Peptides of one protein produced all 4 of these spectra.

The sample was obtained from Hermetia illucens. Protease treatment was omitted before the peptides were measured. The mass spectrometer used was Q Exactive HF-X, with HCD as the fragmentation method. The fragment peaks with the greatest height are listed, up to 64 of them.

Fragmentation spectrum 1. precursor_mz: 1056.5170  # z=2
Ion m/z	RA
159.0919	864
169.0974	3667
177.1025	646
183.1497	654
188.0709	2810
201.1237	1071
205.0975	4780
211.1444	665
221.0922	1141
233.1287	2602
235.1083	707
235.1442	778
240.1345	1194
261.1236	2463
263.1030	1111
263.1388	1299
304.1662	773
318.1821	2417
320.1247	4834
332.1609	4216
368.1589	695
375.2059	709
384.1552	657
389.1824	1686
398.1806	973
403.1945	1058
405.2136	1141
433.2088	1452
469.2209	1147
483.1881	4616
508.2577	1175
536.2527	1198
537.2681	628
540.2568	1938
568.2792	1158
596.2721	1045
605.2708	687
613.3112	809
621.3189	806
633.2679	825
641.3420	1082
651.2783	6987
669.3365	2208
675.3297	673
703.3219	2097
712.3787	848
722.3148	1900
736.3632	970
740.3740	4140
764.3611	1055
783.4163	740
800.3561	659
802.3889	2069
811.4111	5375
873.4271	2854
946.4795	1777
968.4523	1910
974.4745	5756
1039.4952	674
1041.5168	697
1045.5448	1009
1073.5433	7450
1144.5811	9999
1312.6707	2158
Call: SALPYHAAYVAPAYGFDLW
Reliability: firm
Other contenders: none
Fragment assignments:
ion	m/z
W immonium	159.0919
int. AP	169.0974
int. LP-CO	183.1497
y1	205.0975
int. LP	211.1444
int. YG	221.0922
int. PY-CO	233.1287
int. AY	235.1083
int. YV-CO	235.1442
int. APA	240.1345
int. PY	261.1236
int. FD	263.1030
int. YV	263.1388
y2	318.1821
int. GFD	320.1247
int. PAY	332.1609
int. YGF	368.1589
int. PAYG	389.1824
int. PYH	398.1806
int. AAYV	405.2136
y3	433.2088
int. PYHA	469.2209
int. YGFD	483.1881
int. PAYGF	536.2527
int. PYHAA	540.2568
b12 2+	621.3189
a6	641.3420
int. PAYGFD	651.2783
b6	669.3365
int. PYHAAY	703.3219
a7	712.3787
b7	740.3740
a8	783.4163
y6	800.3561
b8	811.4111
a9	946.4795
y8	968.4523
b9	974.4745
y9	1039.4952
a10	1045.5448
b10	1073.5433
b11	1144.5811
b13	1312.6707

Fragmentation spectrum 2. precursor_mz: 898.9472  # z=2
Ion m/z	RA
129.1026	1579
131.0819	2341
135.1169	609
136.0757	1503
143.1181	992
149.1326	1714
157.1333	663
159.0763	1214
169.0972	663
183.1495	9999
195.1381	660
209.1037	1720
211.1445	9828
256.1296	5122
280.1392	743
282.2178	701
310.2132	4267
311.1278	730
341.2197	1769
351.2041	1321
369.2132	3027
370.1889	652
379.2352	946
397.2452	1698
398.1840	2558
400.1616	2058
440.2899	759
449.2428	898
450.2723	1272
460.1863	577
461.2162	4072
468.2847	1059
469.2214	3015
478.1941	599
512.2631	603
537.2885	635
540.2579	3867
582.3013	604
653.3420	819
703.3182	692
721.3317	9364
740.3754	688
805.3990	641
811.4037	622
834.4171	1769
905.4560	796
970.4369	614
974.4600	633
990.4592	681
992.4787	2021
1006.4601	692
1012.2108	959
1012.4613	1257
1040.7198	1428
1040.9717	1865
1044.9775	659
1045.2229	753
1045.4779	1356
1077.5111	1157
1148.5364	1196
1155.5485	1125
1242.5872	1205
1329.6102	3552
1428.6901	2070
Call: SAPIVSSYSALPYHAAY
Reliability: firm
Other contenders: none
Fragment assignments:
ion	m/z
a2	131.0819
Y immonium	136.0757
b2	159.0763
b3	256.1296
int. HAA	280.1392
int. PIV	310.2132
a4	341.2197
b4-H2O	351.2041
b4	369.2132
int. PIVS	397.2452
int. PYH	398.1840
a5	440.2899
b5-H2O	450.2723
y4	461.2162
b5	468.2847
int. PYHA	469.2214
int. PYHAA	540.2579
y6	721.3317
b8	805.3990
y7	834.4171
y8	905.4560
y9-H2O	974.4600
y9	992.4787
y10	1155.5485
y11	1242.5872
y12	1329.6102
y13	1428.6901

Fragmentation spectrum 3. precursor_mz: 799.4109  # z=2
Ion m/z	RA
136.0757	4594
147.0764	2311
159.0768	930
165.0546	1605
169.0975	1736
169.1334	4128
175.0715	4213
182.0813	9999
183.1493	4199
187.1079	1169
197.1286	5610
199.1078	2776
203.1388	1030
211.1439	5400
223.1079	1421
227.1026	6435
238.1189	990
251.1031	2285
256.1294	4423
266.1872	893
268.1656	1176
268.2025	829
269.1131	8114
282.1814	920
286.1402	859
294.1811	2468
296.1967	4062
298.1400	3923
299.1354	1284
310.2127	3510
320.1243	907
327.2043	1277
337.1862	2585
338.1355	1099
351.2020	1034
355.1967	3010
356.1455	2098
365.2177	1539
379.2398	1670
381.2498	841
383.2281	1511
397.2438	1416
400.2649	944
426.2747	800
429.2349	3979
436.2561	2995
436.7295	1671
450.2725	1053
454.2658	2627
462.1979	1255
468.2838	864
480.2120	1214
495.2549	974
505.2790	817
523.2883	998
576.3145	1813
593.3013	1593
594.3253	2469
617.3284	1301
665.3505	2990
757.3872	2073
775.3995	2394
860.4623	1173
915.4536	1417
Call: SAPVVSAYSAPIVSSY
Reliability: firm
Other contenders: none
Fragment assignments:
ion	m/z
Y immonium	136.0757
b2	159.0768
y1	182.0813
b3-H2O	238.1189
y2-H2O	251.1031
b3	256.1294
int. APV	268.1656
y2	269.1131
int. API	282.1814
int. PVV	296.1967
int. PIV	310.2127
a4	327.2043
b4-H2O	337.1862
y3-H2O	338.1355
b4	355.1967
y3	356.1455
int. APIV	381.2498
int. PVVS	383.2281
int. PIVS	397.2438
a5	426.2747
b5-H2O	436.2561
b5	454.2658
b6-H2O	523.2883
b7-H2O	594.3253
int. PVVSAY	617.3284
y6	665.3505
b8-H2O	757.3872
b8	775.3995
b10-H2O	915.4536

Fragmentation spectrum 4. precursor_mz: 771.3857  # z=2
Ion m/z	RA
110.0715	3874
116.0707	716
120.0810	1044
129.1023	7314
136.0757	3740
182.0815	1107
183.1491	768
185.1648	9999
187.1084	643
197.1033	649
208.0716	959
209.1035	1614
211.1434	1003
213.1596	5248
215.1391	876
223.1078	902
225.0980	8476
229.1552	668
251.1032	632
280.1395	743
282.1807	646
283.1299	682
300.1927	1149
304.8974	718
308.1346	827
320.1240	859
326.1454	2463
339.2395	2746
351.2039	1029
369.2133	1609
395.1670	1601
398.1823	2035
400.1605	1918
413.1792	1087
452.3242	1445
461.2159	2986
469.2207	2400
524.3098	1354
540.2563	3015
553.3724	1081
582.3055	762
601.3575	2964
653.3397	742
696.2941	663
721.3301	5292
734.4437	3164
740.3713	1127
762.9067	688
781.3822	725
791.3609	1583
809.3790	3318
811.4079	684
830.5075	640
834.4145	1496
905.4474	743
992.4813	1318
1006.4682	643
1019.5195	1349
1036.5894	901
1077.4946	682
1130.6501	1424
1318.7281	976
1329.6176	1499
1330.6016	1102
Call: IVSSYSALPYHAAY
Reliability: firm
Other contenders: none
Fragment assignments:
ion	m/z
H immonium	110.0715
Y immonium	136.0757
y1	182.0815
a2	185.1648
b2	213.1596
int. HAA	280.1395
b3-H2O	282.1807
b3	300.1927
b4-H2O	369.2133
int. PYH	398.1823
y4	461.2159
int. PYHA	469.2207
int. PYHAA	540.2563
y6	721.3301
y7	834.4145
y8	905.4474
y9	992.4813
y12	1329.6176
Likely also present: SHTSPEGIPIKLTY, 2+, precursor 771.91. Ions: b2 225.0980, y2 283.1299, b3 326.1454, b4 413.1792, y4 524.3098, b7 696.2941, y6 734.4437, b8 809.3790, b10 1019.5195, y10 1130.6501, y12 1318.7281

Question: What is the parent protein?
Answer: Uncharacterized protein (HERILL_LOCUS4050, A0A7R8UHV2).

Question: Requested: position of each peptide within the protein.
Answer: SAPVVSAYSAPIVSSY (38-53), SAPIVSSYSALPYHAAY (46-62), IVSSYSALPYHAAY (49-62), SALPYHAAYVAPAYGFDLW (54-72).

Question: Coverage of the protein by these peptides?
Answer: Of the 78 residues in the protein, the peptides cover 35, or 45%.